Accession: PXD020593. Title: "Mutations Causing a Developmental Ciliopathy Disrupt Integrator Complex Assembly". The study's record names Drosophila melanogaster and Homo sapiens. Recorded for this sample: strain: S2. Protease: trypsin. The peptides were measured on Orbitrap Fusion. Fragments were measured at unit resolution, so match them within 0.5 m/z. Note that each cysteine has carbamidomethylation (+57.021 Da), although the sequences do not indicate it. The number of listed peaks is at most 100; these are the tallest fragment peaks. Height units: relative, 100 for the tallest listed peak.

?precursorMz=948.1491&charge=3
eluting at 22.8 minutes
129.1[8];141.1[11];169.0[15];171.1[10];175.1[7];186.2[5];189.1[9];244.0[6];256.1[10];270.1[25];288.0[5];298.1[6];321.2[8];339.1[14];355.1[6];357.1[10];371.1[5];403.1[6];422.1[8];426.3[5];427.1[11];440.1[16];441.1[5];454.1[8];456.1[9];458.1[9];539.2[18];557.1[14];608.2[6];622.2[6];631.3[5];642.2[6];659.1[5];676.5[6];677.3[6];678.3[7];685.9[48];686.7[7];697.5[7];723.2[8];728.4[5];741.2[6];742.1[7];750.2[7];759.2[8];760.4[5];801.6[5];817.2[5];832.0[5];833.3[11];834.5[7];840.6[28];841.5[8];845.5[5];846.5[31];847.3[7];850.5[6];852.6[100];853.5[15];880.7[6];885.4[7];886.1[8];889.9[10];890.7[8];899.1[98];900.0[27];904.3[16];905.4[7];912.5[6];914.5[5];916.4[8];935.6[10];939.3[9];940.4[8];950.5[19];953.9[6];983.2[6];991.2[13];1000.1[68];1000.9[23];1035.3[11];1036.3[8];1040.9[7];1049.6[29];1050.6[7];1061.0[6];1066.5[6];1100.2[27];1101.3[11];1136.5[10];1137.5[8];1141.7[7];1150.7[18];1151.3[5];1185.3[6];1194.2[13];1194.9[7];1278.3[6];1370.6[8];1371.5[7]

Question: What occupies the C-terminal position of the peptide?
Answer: Residue: arginine (R).

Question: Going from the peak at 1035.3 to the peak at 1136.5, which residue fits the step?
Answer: A residue mass of 101.0, that of threonine (T), matches the observed gap of 101.2.

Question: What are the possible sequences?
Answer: STVPASTTVTTPSIEPHTMATTASNLAR - near certain, 99%

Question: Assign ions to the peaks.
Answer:
b2-H2O: 171.1
y1: 175.1
b2: 189.1
b3-H2O: 270.1
b3: 288.0
a4: 357.1
b5: 456.1
y6: 631.3
y13 2+: 685.9
y8: 833.3
y8 isotope: 834.5
y25-H2O 3+: 846.5
y16 2+: 850.5
y25 3+: 852.6
y17 2+: 899.1
y9 or b18 2+: 904.3
y19-H2O 2+: 991.2
y19 2+: 1000.1
y10: 1035.3
y10 isotope: 1036.3
y20 2+: 1049.6
y21 2+: 1100.2
y11: 1136.5
y11 isotope: 1137.5
y22 2+: 1150.7
y23 2+: 1194.2
y25 2+: 1278.3
y13: 1370.6
y13 isotope: 1371.5